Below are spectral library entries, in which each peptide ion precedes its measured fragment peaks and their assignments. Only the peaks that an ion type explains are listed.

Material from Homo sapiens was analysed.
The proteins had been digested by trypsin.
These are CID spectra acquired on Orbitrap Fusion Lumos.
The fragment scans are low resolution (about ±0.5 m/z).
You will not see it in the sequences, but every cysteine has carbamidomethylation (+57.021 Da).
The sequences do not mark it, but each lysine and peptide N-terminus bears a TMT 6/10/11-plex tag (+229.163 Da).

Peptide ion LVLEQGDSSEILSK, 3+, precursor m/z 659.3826
376.4 54 y1
377.3 3 y1+i
442.4 2 b2
445.4 2 y2-18
463.4 58 y2
464.4 3 y2+i
536.4 10 b8^2
555.5 4 b3
558.5 5 y3-18
570.9 5 b9-18^2
576.5 33 y3
577.5 3 y3+i
635.6 25 b10-18^2
644.5 14 b10^2
671.6 2 y4-18
684.5 5 b4
689.6 9 y4
690.6 1 y4+i
692.0 3 b11-18^2
701.1 80 b11^2
748.6 3 b12-18^2
757.6 93 b12^2
792.1 7 b13-18^2
801.1 100 b13^2
812.5 4 b5
984.7 3 b7
1071.7 5 b8
1072.6 1 b8+i
1287.7 11 b10
1288.8 2 b10+i
Match confidence: near certain, 99%

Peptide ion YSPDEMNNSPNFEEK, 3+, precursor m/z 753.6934
376.3 20 y1
377.3 4 y1+i
480.3 4 b2
497.1 100 y6^2
505.4 32 y2
506.4 9 y2+i
531.6 11 y7-18^2
540.6 26 y7^2
591.2 19 b8^2
597.7 8 y8^2
634.4 87 y3
654.6 10 y9^2
781.5 13 y4
813.4 8 b12^2
821.5 13 b5
822.4 8 b5+i
895.6 6 y5
896.6 4 y5+i
952.5 13 b6
953.5 9 b6+i
992.7 54 y6
1066.5 9 b7
1079.6 7 y7
1180.6 12 b8
1249.6 5 b9-18
1250.6 8 b9-17
1267.6 25 b9
Match confidence: near certain, 99%

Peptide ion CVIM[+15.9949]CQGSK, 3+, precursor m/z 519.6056
315.8 10 y4-18^2
324.8 8 y4^2
375.2 80 b4^2
376.3 55 y1
396.0 28 y5-18^2
404.8 47 y5^2
455.3 24 b5^2
463.5 74 y2
464.6 2 y2+i
478.3 33 y6^2
489.3 11 b2
502.4 47 y3-18
513.6 23 precursor-18^3
534.8 4 y7^2
538.8 5 b7-18^2
547.9 72 b7^2
582.5 11 b8-18^2
591.3 23 b8^2
602.4 75 b3
603.4 6 b3+i
630.4 6 y4-18
648.5 13 y4
749.5 100 b4
750.4 7 b4+i
791.4 7 y5-17
808.5 12 y5
909.5 11 b5
Match confidence: near certain, 99%

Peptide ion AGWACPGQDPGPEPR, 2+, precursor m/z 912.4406
272.2 2 y2
516.4 2 a3
544.3 2 b3
615.4 3 b4
635.3 2 y6-17
652.4 97 y6
653.5 2 y6+i
747.5 2 a5
775.4 8 b5
1049.6 5 y10
1057.6 2 b8
1172.6 100 b9
1173.7 3 b9+i
1209.6 2 y11
1280.6 2 y12
1552.8 6 b13
Match confidence: near certain, 99%